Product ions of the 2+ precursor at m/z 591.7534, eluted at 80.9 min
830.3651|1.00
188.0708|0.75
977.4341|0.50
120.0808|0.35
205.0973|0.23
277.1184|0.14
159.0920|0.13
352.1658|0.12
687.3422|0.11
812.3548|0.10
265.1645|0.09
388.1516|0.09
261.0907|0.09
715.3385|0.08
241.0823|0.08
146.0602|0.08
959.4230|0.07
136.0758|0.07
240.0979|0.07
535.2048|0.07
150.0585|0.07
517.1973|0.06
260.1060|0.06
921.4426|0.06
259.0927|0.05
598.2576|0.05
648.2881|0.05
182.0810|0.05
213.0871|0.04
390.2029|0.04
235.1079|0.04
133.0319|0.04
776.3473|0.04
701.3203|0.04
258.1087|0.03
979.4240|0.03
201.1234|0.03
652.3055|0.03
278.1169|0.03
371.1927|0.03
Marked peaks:
120.0808,immonium F
150.0585,y1+
241.0823,b2-H2O+
259.0927,b2+
260.1060,y2-H2O+
261.0907,y2-NH3+
278.1169,y2+
388.1516,b3-H2O+
517.1973,b4-H2O+
535.2048,b4+
648.2881,b5+
776.3473,b6+
Proposed peptide: EEFEIQEQM
Est. probability: 0.99
Also possible: none in contention
Modified residues: none | Molecular formula: C50H75N11O20S | Mass error: +1.0 ppm | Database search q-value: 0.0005 | From protein: Utrophin (UTRN, P46939) | Position in protein: 386-394 | Organism: Homo sapiens | Order not fixed by the main ion series: F3-E4

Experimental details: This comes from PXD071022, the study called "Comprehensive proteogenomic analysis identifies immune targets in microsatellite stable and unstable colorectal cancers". The sample derives from Homo sapiens. Sample conditions: material: primary tumor tissue (large intestine); clinical group: colorectal adenocarcinoma; extract: HLA class I peptides (W6/32 immunoprecipitation). No protease step here; the peptides were measured undigested. MS instrument: Orbitrap Ascend.